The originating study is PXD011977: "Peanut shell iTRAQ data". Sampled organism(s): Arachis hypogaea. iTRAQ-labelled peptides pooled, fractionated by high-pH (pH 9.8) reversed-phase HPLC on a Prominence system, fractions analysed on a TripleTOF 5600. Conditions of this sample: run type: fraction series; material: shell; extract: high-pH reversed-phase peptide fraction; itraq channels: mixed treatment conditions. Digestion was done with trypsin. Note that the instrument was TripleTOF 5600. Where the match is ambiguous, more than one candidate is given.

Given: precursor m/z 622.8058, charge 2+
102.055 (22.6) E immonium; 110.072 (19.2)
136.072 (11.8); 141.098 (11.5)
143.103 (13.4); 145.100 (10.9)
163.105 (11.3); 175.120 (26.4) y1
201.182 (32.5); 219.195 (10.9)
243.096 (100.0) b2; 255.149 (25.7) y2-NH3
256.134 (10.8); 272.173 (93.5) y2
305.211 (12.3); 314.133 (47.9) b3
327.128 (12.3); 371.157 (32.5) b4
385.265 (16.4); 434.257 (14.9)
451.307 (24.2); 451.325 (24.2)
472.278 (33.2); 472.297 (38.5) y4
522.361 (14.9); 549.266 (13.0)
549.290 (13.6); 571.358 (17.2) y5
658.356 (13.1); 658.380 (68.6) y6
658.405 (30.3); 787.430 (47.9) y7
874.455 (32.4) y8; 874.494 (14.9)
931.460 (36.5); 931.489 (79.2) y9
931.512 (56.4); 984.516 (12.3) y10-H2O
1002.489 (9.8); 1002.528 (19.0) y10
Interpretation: [Acetyl]-AEAGSESVSIPR
Probability correct: 0.99
Elemental formula: C51H85N15O21; Backbone bonds with an ion: 9 of 11; Residues whose order the peaks leave open: A1-E2, S9-I10